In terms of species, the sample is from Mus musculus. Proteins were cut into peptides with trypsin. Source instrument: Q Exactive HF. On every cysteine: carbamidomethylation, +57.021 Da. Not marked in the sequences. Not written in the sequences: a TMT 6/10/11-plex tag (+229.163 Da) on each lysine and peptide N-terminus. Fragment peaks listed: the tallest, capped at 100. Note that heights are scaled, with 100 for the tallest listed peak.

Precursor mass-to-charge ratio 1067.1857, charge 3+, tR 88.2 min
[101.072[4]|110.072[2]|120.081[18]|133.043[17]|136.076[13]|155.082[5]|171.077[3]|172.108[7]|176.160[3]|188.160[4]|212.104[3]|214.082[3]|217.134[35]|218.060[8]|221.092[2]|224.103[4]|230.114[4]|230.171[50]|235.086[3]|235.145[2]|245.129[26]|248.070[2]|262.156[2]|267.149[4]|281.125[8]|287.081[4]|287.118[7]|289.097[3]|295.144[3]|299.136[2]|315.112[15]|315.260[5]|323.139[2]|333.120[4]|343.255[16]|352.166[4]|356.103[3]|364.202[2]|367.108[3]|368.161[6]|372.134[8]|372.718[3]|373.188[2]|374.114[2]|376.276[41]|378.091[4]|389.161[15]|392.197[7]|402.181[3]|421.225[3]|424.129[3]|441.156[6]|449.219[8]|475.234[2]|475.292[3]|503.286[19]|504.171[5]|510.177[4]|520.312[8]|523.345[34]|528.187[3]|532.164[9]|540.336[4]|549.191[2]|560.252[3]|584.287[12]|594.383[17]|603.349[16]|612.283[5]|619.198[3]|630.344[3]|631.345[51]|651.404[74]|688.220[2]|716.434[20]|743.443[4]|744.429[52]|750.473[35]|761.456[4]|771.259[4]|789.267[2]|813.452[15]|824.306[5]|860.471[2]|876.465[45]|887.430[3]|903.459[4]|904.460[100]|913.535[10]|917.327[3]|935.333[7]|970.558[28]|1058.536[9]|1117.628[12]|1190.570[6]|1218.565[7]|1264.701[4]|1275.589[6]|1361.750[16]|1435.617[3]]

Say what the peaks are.
376.28 y1 +K
523.35 y2 +F
594.38 y3 +A
651.40 y4 +G
750.47 y5 +V
913.54 y6 +Y
970.56 y7 +G
1117.63 y8 +F
1264.70 y9 +F
1361.75 y10 +P
343.26 b1 +L
503.29 b2 +C
631.35 b3 +Q
744.43 b4 +L
904.46 b5 +C
1058.54 b7 +PG
1218.57 b8 +C
1275.59 b9 +G
1435.62 b10 +C
887.43 b5-NH3
315.26 a1
475.29 a2
603.35 a3
716.43 a4
876.47 a5
1190.57 a8
155.08 int(PG)
212.10 int(TQ-H2O)
217.13 int(PF-CO)
218.06 int(GC)
221.09 int(GY)
230.11 int(TQ)
245.13 int(PF)
248.07 int(CS)
267.15 int(FF-CO)
289.10 int(CQ)
295.14 int(FF)
315.11 int(CPG)
352.17 int(FFG)
368.16 int(FGY)
372.13 int(PGCG)
373.19 int(QPF)
378.09 int(CGC)
392.20 int(PFF)
402.18 int(CQL)
449.22 int(PFFG)
532.16 int(PGCGC)
612.28 int(PFFGY)
619.20 int(PGCGCS)
101.07 Q immonium
120.08 F immonium
133.04 C(cam) immonium
136.08 Y immonium
230.17 cleaved tag

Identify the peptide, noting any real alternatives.
  LCQLCPGCGCSSTQPFFGYVGAFK [99%]

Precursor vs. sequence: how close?
Computed m/z 1067.1794, giving +5.9 ppm error.

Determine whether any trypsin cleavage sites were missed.
No.

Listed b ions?
b1, b2, b3, b4, b5, b7, b8, b9 and b10.